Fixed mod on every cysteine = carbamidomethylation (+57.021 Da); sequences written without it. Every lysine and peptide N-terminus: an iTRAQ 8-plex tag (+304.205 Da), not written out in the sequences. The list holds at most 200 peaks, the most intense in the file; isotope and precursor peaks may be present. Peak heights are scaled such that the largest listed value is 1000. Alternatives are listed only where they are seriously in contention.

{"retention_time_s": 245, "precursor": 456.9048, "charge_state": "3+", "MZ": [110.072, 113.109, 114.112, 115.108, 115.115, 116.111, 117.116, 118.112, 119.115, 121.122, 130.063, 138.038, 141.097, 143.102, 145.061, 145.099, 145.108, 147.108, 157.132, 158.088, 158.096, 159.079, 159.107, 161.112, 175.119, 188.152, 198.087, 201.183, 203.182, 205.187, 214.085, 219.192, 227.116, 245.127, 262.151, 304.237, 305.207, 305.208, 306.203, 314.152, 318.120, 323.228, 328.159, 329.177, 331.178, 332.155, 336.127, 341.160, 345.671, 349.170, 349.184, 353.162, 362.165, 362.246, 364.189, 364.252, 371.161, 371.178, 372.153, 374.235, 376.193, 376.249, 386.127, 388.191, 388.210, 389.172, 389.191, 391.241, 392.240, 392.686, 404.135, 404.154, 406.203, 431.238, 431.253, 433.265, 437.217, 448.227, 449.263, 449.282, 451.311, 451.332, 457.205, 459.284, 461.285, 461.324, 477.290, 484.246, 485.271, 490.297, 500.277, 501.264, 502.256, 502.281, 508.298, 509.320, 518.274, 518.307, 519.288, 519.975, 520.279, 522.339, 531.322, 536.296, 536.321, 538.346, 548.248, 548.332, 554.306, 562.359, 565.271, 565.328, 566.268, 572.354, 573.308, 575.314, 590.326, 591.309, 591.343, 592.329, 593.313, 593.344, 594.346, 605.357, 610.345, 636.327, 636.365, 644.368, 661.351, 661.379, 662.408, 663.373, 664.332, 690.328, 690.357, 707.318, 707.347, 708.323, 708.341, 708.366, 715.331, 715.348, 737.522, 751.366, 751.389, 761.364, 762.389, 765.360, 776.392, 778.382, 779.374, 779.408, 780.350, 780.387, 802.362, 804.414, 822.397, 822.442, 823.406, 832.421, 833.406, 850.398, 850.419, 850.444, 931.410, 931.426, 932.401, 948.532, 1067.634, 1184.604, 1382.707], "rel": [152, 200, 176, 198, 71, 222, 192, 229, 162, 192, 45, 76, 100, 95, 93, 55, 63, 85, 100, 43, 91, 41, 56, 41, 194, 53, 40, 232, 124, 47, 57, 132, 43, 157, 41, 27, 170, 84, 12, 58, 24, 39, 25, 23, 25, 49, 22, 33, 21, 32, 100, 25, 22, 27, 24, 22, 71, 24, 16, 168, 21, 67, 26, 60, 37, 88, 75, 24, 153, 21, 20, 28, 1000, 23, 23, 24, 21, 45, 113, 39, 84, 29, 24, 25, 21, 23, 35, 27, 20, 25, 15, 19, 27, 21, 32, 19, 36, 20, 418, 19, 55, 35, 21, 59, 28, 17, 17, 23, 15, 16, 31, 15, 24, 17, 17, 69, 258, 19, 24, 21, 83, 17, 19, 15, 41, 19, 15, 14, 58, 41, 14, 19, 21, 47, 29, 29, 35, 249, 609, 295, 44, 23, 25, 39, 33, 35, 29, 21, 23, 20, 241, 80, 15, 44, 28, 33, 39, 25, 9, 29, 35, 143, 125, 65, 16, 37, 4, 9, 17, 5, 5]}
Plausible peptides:
* SGSGDAAIGSSR (confidence 0.90)
Formula: C47[13C]7H93N18[15N]O22 | Calculated monoisotopic mass: 1367.6948 Da | Explained intensity: 51% | Cleavages seen: 11 of 11 | Neutral mass: 1367.693 Da | Stretches of unproven order: none
Peak labels: 113.109 -> reporter, 114.112 -> reporter, 115.108 -> reporter, 115.115 -> reporter, 116.111 -> reporter, 117.116 -> reporter, 118.112 -> reporter, 119.115 -> reporter, 121.122 -> reporter, 145.061 -> GS internal, 175.119 -> y1, 245.127 -> y2-NH3, 262.151 -> y2, 331.178 -> y3-H2O, 332.155 -> y3-NH3, 349.184 -> y3, 364.252 -> a1, 388.191 -> y4-H2O, 389.172 -> y4-NH3, 392.240 -> b1, 406.203 -> y4, 431.253 -> b2-H2O, 449.263 -> b2, 502.256 -> y5-NH3, 508.298 -> a3, 519.288 -> y5, 536.296 -> b3, 573.308 -> y6-NH3, 575.314 -> b4-H2O, 590.326 -> y6, 593.313 -> b4, 661.351 -> y7, 690.328 -> b5-H2O, 708.341 -> b5, 751.389 -> a6, 761.364 -> b6-H2O, 776.392 -> y8, 779.374 -> b6, 832.421 -> b7-H2O, 833.406 -> y9, 850.419 -> b7

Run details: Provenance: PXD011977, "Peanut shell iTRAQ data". Sampled organism(s): Arachis hypogaea. Experimental condition: run type: fraction series; material: shell; extract: high-pH reversed-phase peptide fraction; itraq channels: mixed treatment conditions. The peptides result from digestion with trypsin. Data were collected on TripleTOF 5600.